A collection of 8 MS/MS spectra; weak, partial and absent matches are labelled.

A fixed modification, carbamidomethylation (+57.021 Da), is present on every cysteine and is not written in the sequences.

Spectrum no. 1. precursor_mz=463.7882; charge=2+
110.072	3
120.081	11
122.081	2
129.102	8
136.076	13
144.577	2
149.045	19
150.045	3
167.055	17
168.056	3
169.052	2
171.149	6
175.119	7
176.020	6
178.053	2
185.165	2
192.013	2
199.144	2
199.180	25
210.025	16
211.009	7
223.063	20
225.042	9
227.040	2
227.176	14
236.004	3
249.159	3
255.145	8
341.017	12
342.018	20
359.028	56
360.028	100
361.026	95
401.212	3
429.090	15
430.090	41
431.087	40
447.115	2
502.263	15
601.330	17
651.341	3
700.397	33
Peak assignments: none made
Sequence: no peptide assigned

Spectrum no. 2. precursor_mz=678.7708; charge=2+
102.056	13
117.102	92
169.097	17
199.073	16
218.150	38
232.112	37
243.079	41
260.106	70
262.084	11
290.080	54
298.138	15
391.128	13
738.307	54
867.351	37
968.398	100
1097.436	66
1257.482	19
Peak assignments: none made
Sequence: no peptide assigned

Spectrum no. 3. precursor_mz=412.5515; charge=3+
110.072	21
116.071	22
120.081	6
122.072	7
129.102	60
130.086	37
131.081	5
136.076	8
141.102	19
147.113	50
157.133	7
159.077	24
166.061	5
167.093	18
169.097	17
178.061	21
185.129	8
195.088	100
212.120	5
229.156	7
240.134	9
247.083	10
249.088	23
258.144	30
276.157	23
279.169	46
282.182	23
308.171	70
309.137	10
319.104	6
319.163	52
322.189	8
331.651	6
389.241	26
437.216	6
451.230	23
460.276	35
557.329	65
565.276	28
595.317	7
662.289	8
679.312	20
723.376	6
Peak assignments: 147.11: y1 +K; 276.16: y2 +E; 389.24: y3 +L; 460.28: y4 +A; 557.33: y5 +P; 279.17: y5^2+; 195.09: b2 +GH; 308.17: b3 +L; 451.23: b4 +E(me); 565.28: b5 +N; 679.31: b6 +N; 129.10: y1-18; 130.09: y1-17; 258.14: y2-18; 662.29: b6-17; 331.65: b6-17^2+; 167.09: a2; 141.10: internal-PA-28; 157.13: internal-AL-28; 169.10: internal-PA; 185.13: internal-AL; 282.18: internal-PAL; 110.07: H immonium
Sequence: GHLE(me)NNPALEK [0.90]
Formula: C53H86N16O18 | Backbone bonds with an ion: 9 of 10

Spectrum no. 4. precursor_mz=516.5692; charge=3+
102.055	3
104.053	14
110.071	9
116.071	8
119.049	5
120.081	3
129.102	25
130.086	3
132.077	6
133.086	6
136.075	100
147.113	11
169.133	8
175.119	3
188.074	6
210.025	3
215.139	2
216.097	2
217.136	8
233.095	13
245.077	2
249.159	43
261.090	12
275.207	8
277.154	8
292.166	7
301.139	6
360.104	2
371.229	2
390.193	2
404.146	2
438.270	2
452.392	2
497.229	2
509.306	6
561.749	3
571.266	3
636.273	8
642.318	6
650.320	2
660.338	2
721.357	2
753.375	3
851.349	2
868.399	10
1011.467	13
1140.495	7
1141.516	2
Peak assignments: 147.11: y1 +K; 275.21: y2 +K; 438.27: y3 +Y; 509.31: y4 +A; 753.38: y6 +ED; 868.40: y7 +D; 1011.47: y8 +E(me); 1140.50: y9 +E; 636.27: y10^2+ +M; 277.15: b2 +YL; 129.10: y1-18; 130.09: y1-17; 497.23: y8-18^2+; 561.75: y9-18^2+; 249.16: a2; 233.10: internal-ME-28; 245.08: internal-DE; 261.09: internal-ME; 292.17: internal-YK; 360.10: internal-DED; 404.15: internal-MEE(me); 102.06: E immonium; 104.05: M immonium; 136.08: Y immonium
Sequence: YLMEE(me)DEDAYKK [0.80]; YLME(me)EDEDAYKK [0.05]
Localization is not certain.
Protein: Large ribosomal subunit protein uL18 (RPL5, P46777) | Location: 210-221

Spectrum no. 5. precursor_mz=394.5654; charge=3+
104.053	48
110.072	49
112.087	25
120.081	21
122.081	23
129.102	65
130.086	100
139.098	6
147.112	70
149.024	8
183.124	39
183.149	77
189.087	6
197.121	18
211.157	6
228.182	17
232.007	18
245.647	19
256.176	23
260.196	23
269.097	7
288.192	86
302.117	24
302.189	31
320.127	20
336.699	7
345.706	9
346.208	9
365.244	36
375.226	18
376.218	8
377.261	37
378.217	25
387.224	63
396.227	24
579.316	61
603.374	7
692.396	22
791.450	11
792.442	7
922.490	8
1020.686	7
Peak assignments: none made
Sequence: no reliable match

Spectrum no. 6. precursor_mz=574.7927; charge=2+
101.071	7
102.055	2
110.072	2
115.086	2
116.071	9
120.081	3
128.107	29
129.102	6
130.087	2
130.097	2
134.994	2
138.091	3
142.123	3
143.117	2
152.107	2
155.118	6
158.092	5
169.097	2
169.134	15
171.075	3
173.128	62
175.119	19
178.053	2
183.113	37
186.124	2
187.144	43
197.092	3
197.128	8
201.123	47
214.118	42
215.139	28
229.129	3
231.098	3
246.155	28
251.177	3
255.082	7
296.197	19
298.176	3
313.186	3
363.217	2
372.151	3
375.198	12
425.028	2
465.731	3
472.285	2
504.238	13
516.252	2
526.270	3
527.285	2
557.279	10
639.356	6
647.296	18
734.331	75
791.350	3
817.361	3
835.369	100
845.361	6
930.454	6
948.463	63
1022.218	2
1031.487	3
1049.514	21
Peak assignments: 175.12: y1 +R; 246.16: y2 +A; 375.20: y3 +E; 504.24: y4 +E; 647.30: y5 +E(me); 734.33: y6 +S; 835.37: y7 +T; 948.46: y8 +L; 1049.51: y9 +T; 201.12: b2 +VT; 158.09: y1-17; 229.13: y2-17; 817.36: y7-18; 930.45: y8-18; 465.73: y8-18^2+; 516.25: y9-18^2+; 183.11: b2-18; 296.20: b3-18; 173.13: a2; 187.14: internal-TL-28; 197.13: internal-TL-18; 215.14: internal-TL; 231.10: internal-SE(me); 102.06: E immonium
Sequence: VTLTSE(me)EEAR [0.90]
Formula: C47H81N13O20 | Backbone bonds with an ion: 9 of 9 | Protein: L-lactate dehydrogenase A chain (LDHA, P00338) | Location: 306-315

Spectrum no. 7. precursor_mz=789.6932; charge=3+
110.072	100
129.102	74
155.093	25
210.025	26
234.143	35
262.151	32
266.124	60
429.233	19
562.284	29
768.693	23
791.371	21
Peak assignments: 262.15: y2 +SR
Sequence: KDTCTQECSYFNITKVESR as its M+1 isotope [0.35]; KDTCTQECSYFN(deam)ITKVESR [0.15]; KDTCTQ(deam)ECSYFNITKVESR [0.05]; other [0.45]
Either deamidation, or the instrument picked a heavier isotope.

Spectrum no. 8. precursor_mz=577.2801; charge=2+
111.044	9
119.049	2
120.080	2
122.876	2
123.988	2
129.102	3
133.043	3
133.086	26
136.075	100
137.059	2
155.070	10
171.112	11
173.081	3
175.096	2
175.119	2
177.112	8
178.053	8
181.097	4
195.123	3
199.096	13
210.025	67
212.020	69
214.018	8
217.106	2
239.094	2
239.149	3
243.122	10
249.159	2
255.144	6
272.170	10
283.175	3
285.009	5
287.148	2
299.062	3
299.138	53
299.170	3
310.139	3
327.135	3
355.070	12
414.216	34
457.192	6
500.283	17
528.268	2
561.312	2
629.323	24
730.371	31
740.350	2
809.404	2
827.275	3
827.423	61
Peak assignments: none made
Sequence: no confident match

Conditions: Organism: Homo sapiens. Proteins were subjected to digestion with trypsin. The peptide ions were fragmented by HCD; the mass spectrometer was Q Exactive.